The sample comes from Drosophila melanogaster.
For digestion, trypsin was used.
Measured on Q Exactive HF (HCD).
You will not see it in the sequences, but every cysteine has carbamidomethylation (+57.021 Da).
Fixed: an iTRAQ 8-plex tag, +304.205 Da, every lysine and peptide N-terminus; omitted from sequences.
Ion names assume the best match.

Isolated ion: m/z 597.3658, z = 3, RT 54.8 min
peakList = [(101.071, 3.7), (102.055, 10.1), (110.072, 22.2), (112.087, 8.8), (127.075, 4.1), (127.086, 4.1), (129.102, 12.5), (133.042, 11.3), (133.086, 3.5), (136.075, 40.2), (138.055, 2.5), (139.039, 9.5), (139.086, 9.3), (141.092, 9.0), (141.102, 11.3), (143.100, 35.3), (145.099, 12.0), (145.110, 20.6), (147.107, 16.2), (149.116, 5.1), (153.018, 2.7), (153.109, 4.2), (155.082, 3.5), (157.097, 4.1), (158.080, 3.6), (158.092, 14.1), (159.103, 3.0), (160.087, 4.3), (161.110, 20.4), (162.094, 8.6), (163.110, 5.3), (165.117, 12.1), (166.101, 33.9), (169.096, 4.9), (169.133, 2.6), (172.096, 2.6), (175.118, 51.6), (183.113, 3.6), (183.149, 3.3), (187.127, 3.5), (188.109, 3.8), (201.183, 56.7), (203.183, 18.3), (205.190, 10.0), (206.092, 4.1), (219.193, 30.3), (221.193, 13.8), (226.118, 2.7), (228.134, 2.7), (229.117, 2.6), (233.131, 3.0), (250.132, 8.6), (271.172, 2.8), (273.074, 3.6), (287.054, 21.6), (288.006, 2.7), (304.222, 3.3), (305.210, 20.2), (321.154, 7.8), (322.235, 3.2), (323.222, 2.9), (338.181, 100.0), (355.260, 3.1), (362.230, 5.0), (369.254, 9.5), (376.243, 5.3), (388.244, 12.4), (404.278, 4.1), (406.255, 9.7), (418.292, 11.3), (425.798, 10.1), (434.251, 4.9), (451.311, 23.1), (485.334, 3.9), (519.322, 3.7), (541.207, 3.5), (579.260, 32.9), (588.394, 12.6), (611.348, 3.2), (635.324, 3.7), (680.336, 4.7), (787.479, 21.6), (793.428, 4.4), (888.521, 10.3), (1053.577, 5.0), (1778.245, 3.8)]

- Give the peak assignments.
  y1 +R (175.118) | y2 +Y (338.181) | y6 (680.336) | y7 +I (793.428) | y9 +LF (1053.577) | b1++ +K (369.254) | b2++ +L (425.798) | y1-NH3 (158.092) | y2-NH3 (321.154) | internal IGG (228.134) | imm(R-NH3) (112.087) | imm(Y) (136.075) | whole tag (305.210)

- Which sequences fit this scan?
  KLFIGGLDYR - 0.98

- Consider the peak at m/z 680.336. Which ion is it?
  m/z 680.336 represents y6, namely the last 6 residues (GGLDYR), charge 1+.